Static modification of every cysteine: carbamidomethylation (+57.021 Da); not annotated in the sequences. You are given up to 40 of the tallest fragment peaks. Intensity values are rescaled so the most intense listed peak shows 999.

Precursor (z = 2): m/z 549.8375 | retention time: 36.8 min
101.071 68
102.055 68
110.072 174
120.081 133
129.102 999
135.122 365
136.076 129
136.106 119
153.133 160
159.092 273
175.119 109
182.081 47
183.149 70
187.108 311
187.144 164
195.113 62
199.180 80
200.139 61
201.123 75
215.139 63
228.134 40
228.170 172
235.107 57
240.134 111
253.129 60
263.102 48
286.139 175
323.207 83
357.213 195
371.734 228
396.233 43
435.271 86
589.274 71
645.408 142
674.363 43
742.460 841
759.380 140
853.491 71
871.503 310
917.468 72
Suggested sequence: VKEPPIFIR
Confidence: near certain
Elemental formula: C53H87N13O12 | Precursor error: +0.7 ppm | Intensity explained: 37% | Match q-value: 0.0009 | Organism: Mus musculus | Observed mass: 1097.660 Da | Stretches of unproven order: V1-K2, P5-I6, F7-I8
Peak labels:
m/z 742.460: y6
m/z 871.503: y7
m/z 371.734: y6^2+
m/z 357.213: b3
m/z 228.170: b2
m/z 645.408: y5
m/z 120.081: F immonium
m/z 175.119: y1
m/z 435.271: y3
m/z 323.207: y5^2+
m/z 853.491: y7-H2O
m/z 102.055: E immonium

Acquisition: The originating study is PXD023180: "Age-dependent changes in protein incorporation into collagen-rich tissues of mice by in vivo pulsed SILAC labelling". The sample is from Mus musculus. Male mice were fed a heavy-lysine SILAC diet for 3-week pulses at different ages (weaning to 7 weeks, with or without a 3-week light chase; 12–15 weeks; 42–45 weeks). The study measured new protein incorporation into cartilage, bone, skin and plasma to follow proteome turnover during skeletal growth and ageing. Sample details: treatment: pulsed SILAC heavy lysine diet. Digestion: trypsin. Fragmented by HCD.